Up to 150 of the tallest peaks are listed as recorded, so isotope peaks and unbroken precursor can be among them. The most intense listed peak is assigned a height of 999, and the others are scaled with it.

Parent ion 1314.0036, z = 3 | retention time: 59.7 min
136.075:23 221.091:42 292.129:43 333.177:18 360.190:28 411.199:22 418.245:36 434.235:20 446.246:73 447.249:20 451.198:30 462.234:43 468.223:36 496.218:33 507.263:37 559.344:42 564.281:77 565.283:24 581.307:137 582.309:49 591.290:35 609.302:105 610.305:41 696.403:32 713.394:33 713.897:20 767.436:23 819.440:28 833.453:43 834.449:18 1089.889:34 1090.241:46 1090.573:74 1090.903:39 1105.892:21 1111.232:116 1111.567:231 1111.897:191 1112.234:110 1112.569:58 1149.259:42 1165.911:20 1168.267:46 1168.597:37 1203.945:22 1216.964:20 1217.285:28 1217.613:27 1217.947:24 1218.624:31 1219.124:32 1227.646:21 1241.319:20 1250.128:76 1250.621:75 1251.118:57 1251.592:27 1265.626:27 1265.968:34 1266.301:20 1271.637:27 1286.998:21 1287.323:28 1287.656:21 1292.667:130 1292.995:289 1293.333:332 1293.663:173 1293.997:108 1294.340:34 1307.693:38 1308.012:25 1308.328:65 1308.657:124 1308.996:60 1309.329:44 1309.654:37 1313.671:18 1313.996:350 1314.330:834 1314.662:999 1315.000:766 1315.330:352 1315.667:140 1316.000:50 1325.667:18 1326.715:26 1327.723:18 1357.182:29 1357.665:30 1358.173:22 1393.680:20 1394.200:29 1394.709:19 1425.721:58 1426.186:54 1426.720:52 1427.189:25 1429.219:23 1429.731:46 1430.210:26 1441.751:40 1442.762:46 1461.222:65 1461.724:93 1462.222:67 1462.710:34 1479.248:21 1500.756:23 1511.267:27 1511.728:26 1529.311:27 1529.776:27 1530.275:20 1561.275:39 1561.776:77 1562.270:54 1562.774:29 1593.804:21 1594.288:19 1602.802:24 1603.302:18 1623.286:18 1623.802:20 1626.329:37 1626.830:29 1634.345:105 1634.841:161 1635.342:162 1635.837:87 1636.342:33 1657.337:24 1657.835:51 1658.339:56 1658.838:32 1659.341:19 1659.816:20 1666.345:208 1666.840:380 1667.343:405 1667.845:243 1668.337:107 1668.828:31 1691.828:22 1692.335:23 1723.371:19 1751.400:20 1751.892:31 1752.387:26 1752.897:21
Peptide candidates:
* YGAFGLPITVAHVDGQTHMLFGSDRM[+15.9949]ELLAHLLGEK	almost certain, 98%
Molecular formula: C177H275N47O51S2 | Theoretical neutral mass: 3938.9812 Da | Explained intensity: 68% | Bond coverage: 16 of 35 | Protein match: Glutathione S-transferase kappa 1 (GSTK1, Q9Y2Q3) | Taxon: Homo sapiens | Observed mass: 3938.989 Da
Assignments: 333.177 y3, 559.344 y5, 696.403 y6, 767.436 y7, 713.394 y12++, 1250.128 y22++, 1357.182 y24++, 1425.721 y25++, 1461.222 y26++, 1561.275 y28++, 1666.345 y30++, 1751.400 y32++, 1216.964 y33+++, 221.091 b2, 292.129 b3, 496.218 b5, 609.302 b6, 819.440 b8, 1227.646 b12, 1326.715 b13, 1441.751 b14, 1429.219 y26-CH4SO++, 1634.345 y30-CH4SO++, 1657.337 y30-H2O++, 591.290 b6-H2O, 468.223 a5, 581.307 a6, 1292.667 prec-CH4SO+++, 1308.012 prec-H2O+++, 1308.328 prec-NH3+++, 1313.996 prec+++, 136.075 Imm-Y, 582.309 a6 isotope, 610.305 b6 isotope, 713.897 y12++ isotope, 1250.621 y22++ isotope, 1251.118 y22++ 2nd isotope, 1292.995 prec-CH4SO+++ isotope, 1293.333 prec-CH4SO+++ 2nd isotope, 1293.663 prec-CH4SO+++ 3rd isotope, 1308.657 prec-NH3+++ isotope, 1308.996 prec-NH3+++ 2nd isotope, 1309.329 prec-NH3+++ 3rd isotope, 1314.330 prec+++ isotope, 1314.662 prec+++ 2nd isotope, 1315.000 prec+++ 3rd isotope, 1327.723 b13 isotope, 1429.731 y26-CH4SO++ isotope, 1442.762 b14 isotope, 1461.724 y26++ isotope, 1462.222 y26++ 2nd isotope, 1561.776 y28++ isotope, 1562.270 y28++ 2nd isotope, 1562.774 y28++ 3rd isotope, 1634.841 y30-CH4SO++ isotope, 1635.342 y30-CH4SO++ 2nd isotope, 1635.837 y30-CH4SO++ 3rd isotope, 1657.835 y30-H2O++ isotope, 1658.339 y30-H2O++ 2nd isotope, 1658.838 y30-H2O++ 3rd isotope, 1666.840 y30++ isotope, 1667.343 y30++ 2nd isotope, 1667.845 y30++ 3rd isotope, 1751.892 y32++ isotope, 1752.387 y32++ 2nd isotope, 1752.897 y32++ 3rd isotope

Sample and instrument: Organism of origin: Homo sapiens. Digestion enzyme: trypsin. Fragmentation = HCD.